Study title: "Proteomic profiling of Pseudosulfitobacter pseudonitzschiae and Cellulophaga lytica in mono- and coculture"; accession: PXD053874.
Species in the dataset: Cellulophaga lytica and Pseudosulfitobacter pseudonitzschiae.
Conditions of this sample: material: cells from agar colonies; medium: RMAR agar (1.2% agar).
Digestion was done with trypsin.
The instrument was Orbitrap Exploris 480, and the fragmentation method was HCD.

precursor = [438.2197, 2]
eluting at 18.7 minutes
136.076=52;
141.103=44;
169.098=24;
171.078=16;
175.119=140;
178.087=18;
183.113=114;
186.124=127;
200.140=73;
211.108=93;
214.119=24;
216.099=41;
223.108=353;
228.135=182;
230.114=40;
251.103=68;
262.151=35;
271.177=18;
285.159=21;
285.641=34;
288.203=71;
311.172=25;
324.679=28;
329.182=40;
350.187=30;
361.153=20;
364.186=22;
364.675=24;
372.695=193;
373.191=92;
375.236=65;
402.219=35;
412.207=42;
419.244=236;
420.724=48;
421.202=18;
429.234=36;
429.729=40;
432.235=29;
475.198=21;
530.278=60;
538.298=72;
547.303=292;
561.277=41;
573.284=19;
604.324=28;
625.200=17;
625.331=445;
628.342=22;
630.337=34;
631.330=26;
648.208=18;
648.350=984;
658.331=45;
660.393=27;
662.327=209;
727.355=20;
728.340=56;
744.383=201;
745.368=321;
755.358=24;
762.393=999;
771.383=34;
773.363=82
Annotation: 136.076 = Y immonium, 175.119 = y1, 223.108 = a2, 251.103 = b2, 262.151 = y2, 375.236 = y3, 538.298 = y4, 625.331 = y5
Ranking:
1. SYSYLSR [0.99]
Mods: none
Chemical formula: C39H58N10O13
Calculated mass: 874.4185 Da
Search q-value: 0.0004
Order taken from the database: S1-Y2
Likely interfering peptide: INTQMLR (2+, m/z 438.24): 228.135 = b2, 288.203 = y2, 329.182 = b3, 419.244 = y3, 547.303 = y4, 648.350 = y5, 762.393 = y6